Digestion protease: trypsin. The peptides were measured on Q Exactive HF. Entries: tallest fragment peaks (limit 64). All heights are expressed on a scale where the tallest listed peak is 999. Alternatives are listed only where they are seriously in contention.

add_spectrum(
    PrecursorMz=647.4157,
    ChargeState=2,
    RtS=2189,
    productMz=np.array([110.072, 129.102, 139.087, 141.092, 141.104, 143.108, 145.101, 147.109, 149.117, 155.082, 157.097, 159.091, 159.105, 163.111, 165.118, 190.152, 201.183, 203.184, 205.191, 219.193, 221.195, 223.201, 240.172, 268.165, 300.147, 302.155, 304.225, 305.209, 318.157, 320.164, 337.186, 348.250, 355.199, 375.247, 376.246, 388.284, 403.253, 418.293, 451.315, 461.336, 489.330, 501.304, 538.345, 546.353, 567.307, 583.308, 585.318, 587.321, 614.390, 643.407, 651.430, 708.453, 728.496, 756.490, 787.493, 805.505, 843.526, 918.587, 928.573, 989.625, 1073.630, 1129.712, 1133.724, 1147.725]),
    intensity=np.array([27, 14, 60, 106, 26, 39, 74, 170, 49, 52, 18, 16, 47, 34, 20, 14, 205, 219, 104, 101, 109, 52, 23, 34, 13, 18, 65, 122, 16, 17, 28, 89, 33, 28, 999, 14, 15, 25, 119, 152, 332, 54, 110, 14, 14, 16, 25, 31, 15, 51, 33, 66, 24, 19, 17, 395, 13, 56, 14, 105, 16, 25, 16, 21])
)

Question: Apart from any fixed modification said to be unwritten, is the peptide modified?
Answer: Yep: an iTRAQ 8-plex tag on the N-terminus and an iTRAQ 8-plex tag on K7.

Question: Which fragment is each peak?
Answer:
451.315 y_1
538.345 y_2
651.430 y_3
708.453 y_4
805.505 y_5
403.253 y_5²⁺
918.587 y_6
376.246 b_1
489.330 b_2
643.407 b_4
756.490 b_5
843.526 b_6
787.493 y_5-H2O
348.250 a_1
461.336 a_2
728.496 a_5
155.082 int(PG)
268.165 int(LPG)
305.209 tag ion

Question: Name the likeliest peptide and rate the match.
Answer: [iTRAQ8plex]-ALPGLSK[iTRAQ8plex] (confidence 0.99)

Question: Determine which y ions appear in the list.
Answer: y1, y2, y3, y4, y5 and y6.

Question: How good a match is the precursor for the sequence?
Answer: The calculated m/z comes out at 647.4211, for an error of -8.4 ppm.